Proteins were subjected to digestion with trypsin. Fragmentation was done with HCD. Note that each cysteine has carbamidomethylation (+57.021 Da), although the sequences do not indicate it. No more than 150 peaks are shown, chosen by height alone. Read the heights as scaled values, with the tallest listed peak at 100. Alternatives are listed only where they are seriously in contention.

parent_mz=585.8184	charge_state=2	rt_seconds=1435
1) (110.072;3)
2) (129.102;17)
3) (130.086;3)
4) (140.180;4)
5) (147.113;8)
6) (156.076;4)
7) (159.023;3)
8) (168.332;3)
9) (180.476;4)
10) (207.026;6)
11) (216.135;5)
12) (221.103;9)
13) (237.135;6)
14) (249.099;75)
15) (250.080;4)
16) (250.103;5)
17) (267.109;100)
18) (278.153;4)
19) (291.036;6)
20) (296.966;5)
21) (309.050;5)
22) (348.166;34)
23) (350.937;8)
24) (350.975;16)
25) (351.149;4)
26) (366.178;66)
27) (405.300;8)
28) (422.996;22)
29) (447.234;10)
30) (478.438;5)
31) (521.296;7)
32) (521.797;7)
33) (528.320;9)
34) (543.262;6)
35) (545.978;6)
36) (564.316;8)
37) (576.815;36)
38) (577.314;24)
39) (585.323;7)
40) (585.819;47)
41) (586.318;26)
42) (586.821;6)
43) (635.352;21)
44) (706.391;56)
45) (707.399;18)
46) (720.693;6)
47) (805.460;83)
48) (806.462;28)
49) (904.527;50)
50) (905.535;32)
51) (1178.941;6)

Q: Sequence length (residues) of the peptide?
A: Length: 11 residues.

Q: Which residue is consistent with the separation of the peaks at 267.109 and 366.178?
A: Delta = 99.069; match: valine (V) (residue mass 99.068).

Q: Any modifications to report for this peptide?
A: Modifications to report: none.

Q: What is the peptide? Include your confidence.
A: EHVVAASKAMK (prob. 99%)

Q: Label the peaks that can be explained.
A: 110.072 (H immonium) | 129.102 (y1-H2O) | 130.086 (y1-NH3) | 147.113 (y1) | 216.135 (int. SK) | 237.135 (int. HV) | 249.099 (b2-H2O) | 250.103 (b2-H2O M+1) | 267.109 (b2) | 278.153 (y2) | 348.166 (b3-H2O) | 366.178 (b3) | 447.234 (b4-H2O) | 521.296 (y10²⁺) | 521.797 (y10²⁺ M+1) | 564.316 (y5) | 576.815 (precursor-H2O²⁺) | 577.314 (precursor-H2O²⁺ M+1) | 585.819 (precursor²⁺) | 586.318 (precursor²⁺ M+1) | 586.821 (precursor²⁺ M+2) | 635.352 (y6) | 706.391 (y7) | 707.399 (y7 M+1) | 805.460 (y8) | 806.462 (y8 M+1) | 904.527 (y9) | 905.535 (y9 M+1)

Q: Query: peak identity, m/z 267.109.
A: The ion b2 gives the peak at m/z 267.109; it corresponds to the first 2 residues (EH), charge 1+.

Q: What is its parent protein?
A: Eukaryotic translation initiation factor 3 subunit C-like protein (EIF3CL, B5ME19), residues 736 to 746; the same sequence is also encoded elsewhere (other genes: 1).